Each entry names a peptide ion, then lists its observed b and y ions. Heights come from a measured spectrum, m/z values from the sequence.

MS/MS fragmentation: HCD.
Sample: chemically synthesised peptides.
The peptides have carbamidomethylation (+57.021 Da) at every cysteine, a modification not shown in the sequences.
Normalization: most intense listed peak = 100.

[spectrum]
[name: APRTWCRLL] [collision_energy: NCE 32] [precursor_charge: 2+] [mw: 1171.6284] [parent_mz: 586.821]
Ion m/z	norm. int.	annotation
132.102	30	y1
169.097	8	b2
245.186	27	y2
325.198	19	b3
464.732	100	b7^2+
502.777	17	y7^2+
521.274	17	b8^2+
551.303	18	y8^2+
561.318	13	y4
747.397	19	y5
772.356	16	b6
848.445	73	y6
928.457	23	b7

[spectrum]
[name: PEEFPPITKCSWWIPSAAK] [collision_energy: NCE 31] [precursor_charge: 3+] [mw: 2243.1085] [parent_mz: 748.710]
Ion m/z	norm. int.	annotation
147.113	11	y1
218.150	6	y2
227.103	55	b2
289.187	5	y3
356.145	61	b3
376.219	4	y4
473.272	100	y5
503.214	37	b4
586.356	20	y6
600.266	11	b5
667.340	5	y11^2+
717.864	6	y12^2+
772.435	16	y7
810.403	9	b7
822.932	14	y14^2+
871.458	100	y15^2+
886.429	12	b14^2+
911.451	6	b8
944.993	11	y16^2+
958.515	8	y8
1009.514	9	y17^2+
1045.547	9	y9
1074.035	7	y18^2+
1205.577	10	y10
1333.672	2	y11
1434.720	1	y12

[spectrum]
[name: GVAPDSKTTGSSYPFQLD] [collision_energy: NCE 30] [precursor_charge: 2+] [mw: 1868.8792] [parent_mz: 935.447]
Ion m/z	norm. int.	annotation
134.045	30	y1
157.097	52	b2
228.134	27	b3
247.129	17	y2
325.187	3	b4
375.187	29	y3
429.222	6	b9^2+
522.256	7	y4
527.246	6	b6
619.309	100	y5
626.296	5	b13^2+
655.341	7	b7
674.823	4	b14^2+
782.372	15	y6
812.386	12	b16^2+
857.436	10	b9
914.458	9	b10
1001.490	7	b11
1088.522	19	b12
1215.553	10	y11
1251.585	59	b13
1430.680	3	y13
1495.706	9	b15
1642.760	3	y15